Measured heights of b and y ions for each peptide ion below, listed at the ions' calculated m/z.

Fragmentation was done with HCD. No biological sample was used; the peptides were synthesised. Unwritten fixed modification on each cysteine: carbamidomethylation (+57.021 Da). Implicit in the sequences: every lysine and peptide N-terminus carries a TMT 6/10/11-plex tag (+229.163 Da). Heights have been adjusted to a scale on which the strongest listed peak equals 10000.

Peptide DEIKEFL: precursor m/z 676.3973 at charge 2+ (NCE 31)
-----
(537.316 10000) b5^2
(610.850 9102) b6^2
(345.197 5298) b1
(474.240 5000) b2
(1007.597 4500) y6
(765.471 3601) y4
(587.324 3000) b3
(878.555 2800) y5
(472.794 2700) b4^2
(279.170 1200) y2
-----

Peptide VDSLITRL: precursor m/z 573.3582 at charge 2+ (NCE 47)
-----
(531.298 10000) b3
(644.382 7998) b4
(444.266 5698) b2
(702.451 3601) y6
(329.239 2000) b1
(757.466 1700) b5
(389.251 1300) y3
(502.335 800) y4
(288.203 700) y2
(507.811 700) b7^2
(817.478 700) y7
(858.513 600) b6
(132.102 300) y1
-----

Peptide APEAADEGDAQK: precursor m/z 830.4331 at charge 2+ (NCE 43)
-----
(301.207 10000) b1
(575.371 6001) y3
(376.276 5298) y1
(527.303 3101) b3
(747.420 2200) y5
(784.404 2200) b6
(504.334 2100) y2
(876.462 1801) y6
(598.340 1600) b4
(1085.495 1500) b9
(1359.659 1200) y11
(669.377 800) b5
(991.489 700) y7
(1062.526 700) y8
(1133.564 700) y9
(690.398 600) y4
(913.446 600) b7
(398.260 500) b2
(1262.606 300) y10
(1156.532 200) b10
-----

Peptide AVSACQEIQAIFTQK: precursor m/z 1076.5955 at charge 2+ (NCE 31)
-----
(752.450 10000) y4
(975.477 7300) b7
(400.276 6401) b2
(1400.740 6201) b11
(1088.561 6099) b8
(1064.630 6001) y7
(605.382 5698) y3
(376.276 5601) y1
(1287.656 5601) b10
(936.572 5200) y6
(1216.619 5098) b9
(301.207 4900) b1
(865.534 4800) y5
(1177.714 3999) y8
(487.308 3701) b3
(504.334 3601) y2
(558.345 3501) b4
(1752.915 2900) y13
(846.434 2800) b6
(1306.757 2700) y9
(718.376 2600) b5
(1594.846 2600) y11
(1434.815 2100) y10
(1547.809 1899) b12
(1665.883 1500) y12
(1648.857 1000) b13
(1851.984 900) y14
(1776.915 800) b14
-----